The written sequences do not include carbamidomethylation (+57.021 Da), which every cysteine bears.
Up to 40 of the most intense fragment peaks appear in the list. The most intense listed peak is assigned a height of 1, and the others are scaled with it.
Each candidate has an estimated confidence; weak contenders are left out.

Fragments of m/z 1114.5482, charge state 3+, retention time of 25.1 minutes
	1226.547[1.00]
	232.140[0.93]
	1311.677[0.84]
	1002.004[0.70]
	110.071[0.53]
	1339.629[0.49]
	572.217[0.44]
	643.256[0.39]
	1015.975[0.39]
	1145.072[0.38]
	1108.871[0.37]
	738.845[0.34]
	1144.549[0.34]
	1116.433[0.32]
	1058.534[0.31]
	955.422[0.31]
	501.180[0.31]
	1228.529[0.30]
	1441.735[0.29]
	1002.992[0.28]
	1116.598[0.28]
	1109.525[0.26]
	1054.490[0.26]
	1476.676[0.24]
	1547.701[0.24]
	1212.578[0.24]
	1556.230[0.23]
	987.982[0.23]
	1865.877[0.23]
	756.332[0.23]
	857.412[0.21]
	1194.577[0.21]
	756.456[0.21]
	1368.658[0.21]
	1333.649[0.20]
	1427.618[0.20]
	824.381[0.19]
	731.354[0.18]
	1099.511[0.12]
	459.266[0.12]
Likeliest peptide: [Gln->pyro-Glu]-QAERLFENQLVGPESIAHIGDVMFTGTADGR (fairly confident, 90%)
Modified residues: cyclisation to pyroglutamate on the N-terminus
Chemical formula: C145H225N41O48S
Precursor error: +2.4 ppm
Explained intensity: 63%
Measured neutral mass: 3340.623 Da
Fragment annotation:
* 110.07 = imm. H
* 232.14 = y2
* 738.85 = y14²⁺
* 824.38 = y8
* 857.41 = b7
* 955.42 = y9
* 1002.00 = b18²⁺
* 1015.98 = y20²⁺
* 1054.49 = y10
* 1058.53 = b19²⁺
* 1099.51 = b9
* 1108.87 = parent-NH3³⁺
* 1144.55 = b21²⁺
* 1194.58 = b10-H2O
* 1212.58 = b10
* 1226.55 = y12
* 1311.68 = b11
* 1339.63 = y13
* 1368.66 = b12
* 1476.68 = y14
* 1547.70 = y15

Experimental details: Origin (species): Homo sapiens. Protein cleavage by trypsin. Peptide fragmentation: HCD.